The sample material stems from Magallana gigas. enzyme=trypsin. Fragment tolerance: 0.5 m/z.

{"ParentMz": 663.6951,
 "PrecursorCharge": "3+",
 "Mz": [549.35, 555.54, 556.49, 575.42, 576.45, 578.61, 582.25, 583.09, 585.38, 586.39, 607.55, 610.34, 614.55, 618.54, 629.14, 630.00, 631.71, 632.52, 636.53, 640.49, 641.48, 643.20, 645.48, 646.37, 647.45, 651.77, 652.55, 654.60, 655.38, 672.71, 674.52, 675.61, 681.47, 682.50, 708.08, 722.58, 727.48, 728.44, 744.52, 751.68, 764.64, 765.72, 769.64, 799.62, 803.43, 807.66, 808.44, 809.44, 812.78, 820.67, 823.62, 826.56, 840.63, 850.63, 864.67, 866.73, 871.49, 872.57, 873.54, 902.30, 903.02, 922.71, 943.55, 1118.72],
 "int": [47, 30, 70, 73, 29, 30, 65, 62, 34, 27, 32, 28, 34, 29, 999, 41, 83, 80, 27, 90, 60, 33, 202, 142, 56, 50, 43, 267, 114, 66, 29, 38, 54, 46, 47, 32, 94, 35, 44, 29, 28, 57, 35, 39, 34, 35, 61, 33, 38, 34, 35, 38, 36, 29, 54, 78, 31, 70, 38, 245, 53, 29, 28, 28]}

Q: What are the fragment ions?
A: 575.42 is y5+ | 576.45 is y5+ isotope | 674.52 is y6+ | 803.43 is y7+ | 871.49 is b9+ | 902.30 is y17++ | 1118.72 is y10+

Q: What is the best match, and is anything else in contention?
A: SVASDSVPKPFAEVSILSR (99%)